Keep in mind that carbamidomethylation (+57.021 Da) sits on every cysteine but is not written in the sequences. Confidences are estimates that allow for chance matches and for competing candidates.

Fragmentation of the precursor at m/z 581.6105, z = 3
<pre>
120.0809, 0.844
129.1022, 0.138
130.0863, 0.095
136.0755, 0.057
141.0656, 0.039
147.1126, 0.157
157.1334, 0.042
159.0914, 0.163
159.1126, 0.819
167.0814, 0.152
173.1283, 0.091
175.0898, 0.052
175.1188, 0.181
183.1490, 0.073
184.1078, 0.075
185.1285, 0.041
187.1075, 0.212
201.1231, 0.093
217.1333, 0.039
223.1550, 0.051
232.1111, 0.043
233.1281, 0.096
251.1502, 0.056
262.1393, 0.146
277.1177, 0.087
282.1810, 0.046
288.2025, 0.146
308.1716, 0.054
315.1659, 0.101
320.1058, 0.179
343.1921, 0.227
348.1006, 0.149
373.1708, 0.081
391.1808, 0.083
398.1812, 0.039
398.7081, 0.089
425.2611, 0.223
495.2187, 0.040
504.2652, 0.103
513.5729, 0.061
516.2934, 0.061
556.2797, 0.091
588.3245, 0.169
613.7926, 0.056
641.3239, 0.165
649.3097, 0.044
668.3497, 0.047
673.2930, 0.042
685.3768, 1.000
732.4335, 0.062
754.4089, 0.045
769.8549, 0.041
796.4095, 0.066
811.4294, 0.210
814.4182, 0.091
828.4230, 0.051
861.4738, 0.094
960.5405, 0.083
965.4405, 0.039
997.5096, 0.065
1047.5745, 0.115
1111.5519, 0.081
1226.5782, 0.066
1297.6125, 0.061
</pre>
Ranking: {"SVQMADGGWGLHIEDK": 0.99}
Theoretical neutral mass: 1741.8094 Da
Matched intensity: 38%
Bonds covered: 13 of 15
From protein: Terpene cyclase/mutase family member (lss, A0A8C4I6W1)
Order not fixed by the main ion series: S1-V2
Assigned peaks:
y1-H2O 129.1022
y1-NH3 130.0863
y1 147.1126
imm(W) 159.0914
a2 159.1126
b2 187.1075
y2 262.1393
internal GLH 308.1716
b3 315.1659
y3-H2O 373.1708
y3 391.1808
internal HIED 495.2187
y4 504.2652
y10++ 556.2797
y11++ 613.7926
y5 641.3239
y12++ 649.3097
y6 754.4089
y14-H2O++ 769.8549
y7 811.4294
y8 997.5096
y10 1111.5519
y11 1226.5782
y12 1297.6125

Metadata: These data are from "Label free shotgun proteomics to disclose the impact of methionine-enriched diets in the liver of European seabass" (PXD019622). This one is from Dicentrarchus labrax. Conditions of this sample: material: liver; time: 85 days of feeding. The peptides come from proteins digested with trypsin. Instrument of acquisition: Q Exactive.